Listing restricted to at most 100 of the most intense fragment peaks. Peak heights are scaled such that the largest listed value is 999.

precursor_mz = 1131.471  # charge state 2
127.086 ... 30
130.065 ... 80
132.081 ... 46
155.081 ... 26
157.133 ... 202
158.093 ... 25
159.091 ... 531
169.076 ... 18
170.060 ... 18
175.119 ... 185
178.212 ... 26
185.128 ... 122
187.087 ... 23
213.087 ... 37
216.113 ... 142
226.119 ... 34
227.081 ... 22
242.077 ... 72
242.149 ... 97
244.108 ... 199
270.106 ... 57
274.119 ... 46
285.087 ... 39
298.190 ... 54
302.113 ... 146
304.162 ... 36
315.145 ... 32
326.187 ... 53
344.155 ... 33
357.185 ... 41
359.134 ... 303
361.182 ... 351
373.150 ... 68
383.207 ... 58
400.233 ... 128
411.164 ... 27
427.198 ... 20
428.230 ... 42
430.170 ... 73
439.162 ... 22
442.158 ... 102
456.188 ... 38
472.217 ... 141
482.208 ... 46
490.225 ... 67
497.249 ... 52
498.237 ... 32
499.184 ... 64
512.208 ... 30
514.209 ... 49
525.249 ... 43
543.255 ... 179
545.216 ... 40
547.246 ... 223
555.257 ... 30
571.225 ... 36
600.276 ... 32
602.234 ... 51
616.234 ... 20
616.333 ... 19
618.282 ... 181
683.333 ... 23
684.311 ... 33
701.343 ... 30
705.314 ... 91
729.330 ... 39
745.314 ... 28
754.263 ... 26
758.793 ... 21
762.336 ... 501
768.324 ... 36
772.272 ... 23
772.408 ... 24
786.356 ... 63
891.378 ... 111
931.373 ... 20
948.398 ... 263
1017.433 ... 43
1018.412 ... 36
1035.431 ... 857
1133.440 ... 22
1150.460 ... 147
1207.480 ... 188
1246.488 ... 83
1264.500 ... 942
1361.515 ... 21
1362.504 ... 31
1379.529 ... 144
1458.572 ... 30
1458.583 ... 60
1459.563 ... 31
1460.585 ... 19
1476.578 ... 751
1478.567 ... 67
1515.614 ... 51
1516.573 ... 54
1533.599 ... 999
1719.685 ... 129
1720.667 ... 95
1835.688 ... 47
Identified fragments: 175.119 y1+, 304.162 y2+, 361.182 y3+, 490.225 y4+, 547.246 y5+, 618.282 y6+, 705.314 y7+, 762.336 y8+, 891.378 y9+, 948.398 y10+, 1035.431 y11+, 1150.460 y12+, 1207.480 y13+, 1264.500 y14+, 1379.529 y15+, 1476.578 y16+, 1533.599 y17+, 1719.685 y18+, 185.128 b2+, 242.149 b3+, 428.230 b4+, 543.255 b5+, 729.330 b6+, 786.356 b7+, 158.093 y1-NH3+, 344.155 y3-NH3+, 472.217 y4-H2O+, 600.276 y6-H2O+, 745.314 y8-NH3+, 931.373 y10-NH3+, 1018.412 y11-NH3+, 1133.440 y12-NH3+, 1246.488 y14-H2O+, 1361.515 y15-H2O+, 1362.504 y15-NH3+, 1458.572 y16-H2O+, 1459.563 y16-NH3+, 1516.573 y17-NH3+, 758.793 y17-NH3++, 525.249 b5-H2O+, 157.133 a2+, 400.233 a4+, 701.343 a6+, 127.086 internal GP-CO, 155.081 internal GP, 213.087 internal PD, 216.113 internal GW-CO, 244.108 internal GW, 270.106 internal GPD, 274.119 internal WD-CO, 302.113 internal WD, 359.134 internal GWD, 442.158 internal PDGGD, 456.188 internal DWGP, 545.216 internal GWDW, 159.091 W immonium
Proposed peptide: ALGWDWGPDGGDSGEGSAGEGER, probability 0.99
Mods: none
Chemical formula: C94H132N28O38
Calculated monoisotopic mass: 2260.9257 Da
Cleavages seen: 21 of 22
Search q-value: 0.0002
Precursor neutral mass: 2260.927 Da
Stretches of unproven order: A1-L2

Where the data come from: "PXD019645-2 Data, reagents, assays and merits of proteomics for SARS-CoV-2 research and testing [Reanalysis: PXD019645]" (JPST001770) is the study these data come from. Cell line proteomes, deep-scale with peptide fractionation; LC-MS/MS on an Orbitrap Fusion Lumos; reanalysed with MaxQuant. Digestion enzyme: trypsin. Analysis was carried out on Orbitrap Fusion Lumos.